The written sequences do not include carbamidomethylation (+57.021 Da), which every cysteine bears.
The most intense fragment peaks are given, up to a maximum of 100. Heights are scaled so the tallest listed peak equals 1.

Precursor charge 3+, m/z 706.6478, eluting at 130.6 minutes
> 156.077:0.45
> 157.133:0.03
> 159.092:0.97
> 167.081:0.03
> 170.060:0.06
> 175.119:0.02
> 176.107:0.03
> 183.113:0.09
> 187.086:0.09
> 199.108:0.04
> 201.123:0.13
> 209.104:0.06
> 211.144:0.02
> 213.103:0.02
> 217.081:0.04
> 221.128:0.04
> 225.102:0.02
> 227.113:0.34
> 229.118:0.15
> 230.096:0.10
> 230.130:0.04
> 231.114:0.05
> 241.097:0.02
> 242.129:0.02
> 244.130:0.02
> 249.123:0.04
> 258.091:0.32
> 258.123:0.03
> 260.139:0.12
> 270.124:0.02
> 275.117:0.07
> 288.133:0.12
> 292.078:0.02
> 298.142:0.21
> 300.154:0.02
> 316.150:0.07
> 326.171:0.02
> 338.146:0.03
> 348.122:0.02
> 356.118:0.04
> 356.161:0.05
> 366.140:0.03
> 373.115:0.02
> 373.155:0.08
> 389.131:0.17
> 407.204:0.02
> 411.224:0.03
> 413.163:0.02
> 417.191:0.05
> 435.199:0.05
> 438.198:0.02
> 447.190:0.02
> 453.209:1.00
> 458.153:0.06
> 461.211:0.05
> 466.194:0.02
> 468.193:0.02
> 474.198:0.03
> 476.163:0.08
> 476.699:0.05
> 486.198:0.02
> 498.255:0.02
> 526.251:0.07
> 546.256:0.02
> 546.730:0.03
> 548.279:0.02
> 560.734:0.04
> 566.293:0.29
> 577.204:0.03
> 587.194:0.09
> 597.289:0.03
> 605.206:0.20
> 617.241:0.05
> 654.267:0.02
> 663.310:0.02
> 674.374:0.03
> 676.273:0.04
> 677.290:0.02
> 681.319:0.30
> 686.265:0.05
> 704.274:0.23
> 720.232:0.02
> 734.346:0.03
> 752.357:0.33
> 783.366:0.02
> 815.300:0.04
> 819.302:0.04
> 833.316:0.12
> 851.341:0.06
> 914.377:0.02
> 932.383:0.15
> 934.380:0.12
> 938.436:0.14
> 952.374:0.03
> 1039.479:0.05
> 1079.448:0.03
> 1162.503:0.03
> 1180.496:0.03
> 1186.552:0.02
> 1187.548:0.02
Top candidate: LDPCMSEVFTWADLPEAH [0.99]
PTMs: only the fixed ones
Elemental formula: C94H136N22O30S2
Precursor mass error: -0.9 ppm
Matched intensity: 79%
Backbone bonds with an ion: 15 of 17
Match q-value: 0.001
From protein: Crotonyl-CoA reductase (ccrA, Q5LXF6)
Residues: 376-393
Protein's organism: Ruegeria pomeroyi
Precursor neutral mass: 2116.922 Da
Stretches of unproven order: L1-D2, P15-E16
Annotated peaks: y1 = 156.077, Imm-W = 159.092, a2 = 201.123, y2-H2O = 209.104, int LP = 211.144, int SE = 217.081, int FT-CO = 221.128, y2 = 227.113, b2 = 229.118, int PC-CO = 230.096, int WA-CO = 230.130, int FT-H2O = 231.114, int FT = 249.123, int PC = 258.091, int WA = 258.123, int TW-CO = 260.139, int TW-H2O = 270.124, int TW = 288.133, int CM = 292.078, int PEA = 298.142, int ADL = 300.154, int SEV = 316.150, b3 = 326.171, y3-H2O = 338.146, int MSE = 348.122, int DPC = 373.115, int PCM = 389.131, int LPEA = 411.224, y4-H2O = 435.199, int MSEV = 447.190, y4 = 453.209, b4-H2O = 468.193, int TWAD = 474.198, int PCMS = 476.163, b4 = 486.198, y5-H2O = 548.279, y5 = 566.293, int PCMSE = 605.206, b5 = 617.241, y6-H2O = 663.310, y6 = 681.319, b6-H2O = 686.265, b6 = 704.274, y7-H2O = 734.346, y7 = 752.357, b7-H2O = 815.300, b7 = 833.316, b8-H2O = 914.377, b8 = 932.383, y8 = 938.436, y9 = 1039.479, b9 = 1079.448, b10 = 1180.496, y10 = 1186.552, y10 13C = 1187.548

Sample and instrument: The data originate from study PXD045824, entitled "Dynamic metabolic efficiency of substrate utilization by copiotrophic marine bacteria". Species in the dataset: Alteromonas macleodii and Ruegeria pomeroyi DSS-3. The sample: strain: DSS-3; material: cells; medium: acetate. Digestion enzyme: trypsin. Analysis was carried out on Orbitrap Fusion.